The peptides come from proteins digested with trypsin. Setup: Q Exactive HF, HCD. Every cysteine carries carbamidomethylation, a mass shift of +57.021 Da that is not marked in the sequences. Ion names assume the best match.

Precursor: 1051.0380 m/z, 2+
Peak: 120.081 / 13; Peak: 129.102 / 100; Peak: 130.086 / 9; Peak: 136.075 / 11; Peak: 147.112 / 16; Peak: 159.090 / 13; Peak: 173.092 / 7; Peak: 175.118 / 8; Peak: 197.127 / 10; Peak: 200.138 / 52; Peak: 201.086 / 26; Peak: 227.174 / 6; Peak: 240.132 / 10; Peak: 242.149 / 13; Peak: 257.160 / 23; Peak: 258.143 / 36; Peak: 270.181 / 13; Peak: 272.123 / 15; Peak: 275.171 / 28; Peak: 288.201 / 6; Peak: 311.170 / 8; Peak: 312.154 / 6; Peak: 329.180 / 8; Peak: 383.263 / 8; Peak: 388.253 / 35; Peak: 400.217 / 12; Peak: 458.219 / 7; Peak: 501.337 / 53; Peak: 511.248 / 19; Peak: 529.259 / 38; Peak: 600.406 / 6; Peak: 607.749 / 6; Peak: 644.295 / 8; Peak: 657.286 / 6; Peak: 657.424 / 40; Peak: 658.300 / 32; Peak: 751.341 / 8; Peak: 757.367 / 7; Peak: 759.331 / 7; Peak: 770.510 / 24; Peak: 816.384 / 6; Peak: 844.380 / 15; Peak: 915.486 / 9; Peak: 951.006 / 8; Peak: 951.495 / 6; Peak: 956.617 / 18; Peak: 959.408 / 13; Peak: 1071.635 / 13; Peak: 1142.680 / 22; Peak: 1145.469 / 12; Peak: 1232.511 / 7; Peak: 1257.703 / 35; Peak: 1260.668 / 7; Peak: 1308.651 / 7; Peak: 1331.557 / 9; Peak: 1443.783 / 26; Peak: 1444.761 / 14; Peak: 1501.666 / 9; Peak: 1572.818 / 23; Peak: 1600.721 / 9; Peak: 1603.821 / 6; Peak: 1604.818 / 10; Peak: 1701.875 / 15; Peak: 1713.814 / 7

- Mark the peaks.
  y1-H2O: 129.102
y4: 501.337
int(AK): 200.138
y6: 657.424
b5: 529.259
y2-NH3: 258.143
y12: 1257.703
y3: 388.253
b6: 658.300
y2: 275.171
y13: 1443.783
b2: 201.086
y7: 770.510
y14: 1572.818
y2-H2O: 257.160
y11: 1142.680
b5-H2O: 511.248
y9: 956.617
y1: 147.112
b3: 272.123
y15: 1701.875
b7: 844.380
b8: 959.408
int(LQ): 242.149
y10: 1071.635
int(VLG): 270.181
imm(W): 159.090
b4: 400.217
b10: 1145.469
y1-NH3: 130.086
y16^2: 915.486
b14: 1501.666
b12: 1331.557
b15: 1600.721
y17^2: 951.006
int(LGVL): 383.263
int(EAK): 329.180
int(EAK-H2O): 311.170
b14^2: 751.341
a2: 173.092
b11: 1232.511
b16: 1713.814
int(EAKE): 458.219
int(LL): 227.174
y5: 600.406
b11-H2O^2: 607.749
b12-H2O^2: 657.286
a7: 816.384

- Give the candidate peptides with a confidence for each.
  AEAKEEWDADSVLGVLLQK
Confidence in the match: 99%
Other candidates: none

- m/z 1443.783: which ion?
  Peak m/z 1443.783 -> y13: the last 13 residues (WDADSVLGVLLQK), charge 1+.